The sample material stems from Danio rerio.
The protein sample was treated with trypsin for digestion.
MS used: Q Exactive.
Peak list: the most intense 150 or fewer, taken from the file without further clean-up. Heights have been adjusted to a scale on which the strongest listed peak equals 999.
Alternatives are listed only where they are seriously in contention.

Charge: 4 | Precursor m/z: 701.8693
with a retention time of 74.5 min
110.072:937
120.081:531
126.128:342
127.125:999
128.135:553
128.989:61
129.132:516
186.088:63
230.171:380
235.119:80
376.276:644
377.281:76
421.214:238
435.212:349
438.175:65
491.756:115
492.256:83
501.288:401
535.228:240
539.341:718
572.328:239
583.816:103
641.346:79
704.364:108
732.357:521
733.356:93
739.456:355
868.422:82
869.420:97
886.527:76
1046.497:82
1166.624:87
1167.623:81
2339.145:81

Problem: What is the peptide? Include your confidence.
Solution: (tmt)-GVDAC(cam)HLLAPHNADFAFSLYK(tmt), high, 99%

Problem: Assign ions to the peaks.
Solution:
110.072,H immonium
120.081,F immonium
126.128,tag reporter
127.125,tag reporter
128.135,tag reporter
129.132,tag reporter
186.088,NA internal
230.171,cleaved tag
235.119,PH internal
376.276,y1
377.281,y1 13C
435.212,b6^2
438.175,HNAD internal
491.756,b7^2
492.256,b7^2 13C
501.288,b3
535.228,PHNAD internal
539.341,y2
572.328,b4
583.816,b9^2
704.364,a5
732.357,b5
733.356,b5 13C
739.456,y4
869.420,b6
886.527,y5
1166.624,b9
1167.623,b9 13C

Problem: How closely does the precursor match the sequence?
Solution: Error -1.4 ppm vs. calculated m/z 701.8703.

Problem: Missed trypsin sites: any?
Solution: The peptide contains none.

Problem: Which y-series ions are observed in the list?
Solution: y1, y2, y4 and y5.

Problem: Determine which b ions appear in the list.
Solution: b3, b4, b5, b6, b7 and b9.